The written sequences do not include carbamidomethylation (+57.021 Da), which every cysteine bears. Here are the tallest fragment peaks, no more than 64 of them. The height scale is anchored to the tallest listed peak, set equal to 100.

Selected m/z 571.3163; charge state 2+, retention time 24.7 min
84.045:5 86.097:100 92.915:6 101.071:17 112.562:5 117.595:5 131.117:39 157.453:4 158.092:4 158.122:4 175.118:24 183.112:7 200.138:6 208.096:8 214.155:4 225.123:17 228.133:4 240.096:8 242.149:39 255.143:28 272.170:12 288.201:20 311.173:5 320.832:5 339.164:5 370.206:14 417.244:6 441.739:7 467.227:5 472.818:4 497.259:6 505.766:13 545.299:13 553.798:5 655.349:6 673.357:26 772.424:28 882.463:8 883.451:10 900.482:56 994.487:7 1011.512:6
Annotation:
| m/z | ion |
|---|---|
| 175.12 | y1+ +R |
| 288.20 | y2+ +I |
| 417.24 | y3+ +E |
| 545.30 | y4+ +Q |
| 673.36 | y5+ +Q |
| 772.42 | y6+ +V |
| 900.48 | y7+ +Q |
| 242.15 | b2+ +LQ |
| 370.21 | b3+ +Q |
| 158.09 | y1-NH3+ |
| 655.35 | y5-H2O+ |
| 883.45 | y7-NH3+ |
| 441.74 | y7-H2O++ |
| 1011.51 | y8-NH3+ |
| 505.77 | y8-H2O++ |
| 225.12 | b2-NH3+ |
| 214.16 | a2+ |
| 200.14 | int(QV-CO) |
| 228.13 | int(QV) |
| 84.05 | imm E-H2O |
| 86.10 | imm L/I |
| 101.07 | imm Q |
Candidates:
  LQQVQQEIR | 0.99
Modifications: none | Elemental formula: C48H84N16O16 | Calculated monoisotopic mass: 1140.6251 Da | Precursor error: -6.2 ppm | Intensity explained: 71% | Protein: Putative DNA mismatch repair protein, MutS family (NITMOv2_1078, A0A0K2G9H6) | Position in protein: 346-354 | Taxon: Nitrospira moscoviensis | Precursor neutral mass: 1140.618 Da | Order not shown by the fragments: L1-Q2

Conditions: Origin (species): Nitrospira moscoviensis. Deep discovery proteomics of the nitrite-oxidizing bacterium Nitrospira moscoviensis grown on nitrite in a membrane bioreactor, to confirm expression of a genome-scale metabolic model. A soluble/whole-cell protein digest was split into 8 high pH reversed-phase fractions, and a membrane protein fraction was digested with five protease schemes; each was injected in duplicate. Sample details: run type: fraction series; strain: M-1; genome: NZ_CP011801.1; material: cells; medium: NOB mineral salts medium with nitrite; setting: membrane bioreactor, steady state; extract: soluble protein fraction, high pH reversed-phase fractionated; fraction: high pH fraction 8. The protein sample was treated with trypsin for digestion. Data acquired on Q Exactive.